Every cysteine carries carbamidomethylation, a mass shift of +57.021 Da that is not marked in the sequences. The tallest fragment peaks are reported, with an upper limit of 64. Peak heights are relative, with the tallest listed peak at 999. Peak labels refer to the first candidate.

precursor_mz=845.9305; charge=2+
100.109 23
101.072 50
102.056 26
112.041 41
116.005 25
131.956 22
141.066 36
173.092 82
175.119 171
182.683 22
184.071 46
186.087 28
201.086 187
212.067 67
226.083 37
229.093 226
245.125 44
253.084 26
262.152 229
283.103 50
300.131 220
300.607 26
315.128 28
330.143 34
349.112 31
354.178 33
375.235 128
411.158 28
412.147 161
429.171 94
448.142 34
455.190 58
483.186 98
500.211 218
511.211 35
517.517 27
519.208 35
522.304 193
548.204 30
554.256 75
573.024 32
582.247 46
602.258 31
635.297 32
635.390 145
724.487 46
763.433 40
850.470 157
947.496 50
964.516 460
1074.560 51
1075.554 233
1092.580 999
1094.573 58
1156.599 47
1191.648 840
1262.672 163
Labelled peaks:
| m/z | ion |
|---|---|
| 175.119 | y1 |
| 262.152 | y2 |
| 375.235 | y3 |
| 522.304 | y4 |
| 635.390 | y5 |
| 763.433 | y6 |
| 850.470 | y7 |
| 964.516 | y8 |
| 1092.580 | y9 |
| 1191.648 | y10 |
| 1262.672 | y11 |
| 201.086 | b2 |
| 315.128 | b3 |
| 429.171 | b4 |
| 500.211 | b5 |
| 245.125 | y2-NH3 |
| 947.496 | y8-NH3 |
| 1074.560 | y9-H2O |
| 1075.554 | y9-NH3 |
| 411.158 | b4-H2O |
| 412.147 | b4-NH3 |
| 483.186 | b5-NH3 |
| 582.247 | b6-NH3 |
| 173.092 | a2 |
| 186.087 | int. NA |
| 229.093 | int. NN |
| 300.131 | int. NNA |
| 330.143 | int. QNS |
| 101.072 | Q immonium |
| 102.056 | E immonium |
Best match: AENNAVQNSQIFISR
Probability: 0.99
Modified residues: none | Elemental formula: C71H115N23O25 | Calculated mass: 1689.8434 Da | Bond coverage: 13 of 14 | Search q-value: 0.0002 | Observed mass: 1689.846 Da | Residues the ladder does not order: A1-E2

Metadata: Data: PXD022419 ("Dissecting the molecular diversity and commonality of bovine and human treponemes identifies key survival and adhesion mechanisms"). Experimental condition: organism: Treponema pedis; material: cell pellet. The proteins underwent trypsin digestion. The experiment used Q Exactive as its mass spectrometer.